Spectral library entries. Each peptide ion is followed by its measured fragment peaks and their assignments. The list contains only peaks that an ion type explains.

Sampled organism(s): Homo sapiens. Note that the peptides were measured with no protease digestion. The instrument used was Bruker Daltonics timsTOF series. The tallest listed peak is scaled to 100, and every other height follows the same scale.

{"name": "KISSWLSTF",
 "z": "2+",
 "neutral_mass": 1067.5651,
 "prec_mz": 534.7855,
 "mzs": [343.137, 354.163, 361.144, 416.244, 474.226, 574.327, 602.324, 687.414, 715.406, 774.447, 784.431, 802.440, 875.501, 885.476, 903.488],
 "intensities": [9.4, 6.5, 12.1, 32.4, 24.9, 30.8, 78.9, 14.1, 86.7, 20.0, 100.0, 65.9, 13.0, 51.3, 63.2],
 "ion": ["internal SSW-H2O", "y3", "internal SSW", "b4", "internal ISSW", "a5", "b5", "a6", "b6", "a7", "b7-H2O", "b7", "a8", "b8-H2O", "b8"]}
ID confidence: firm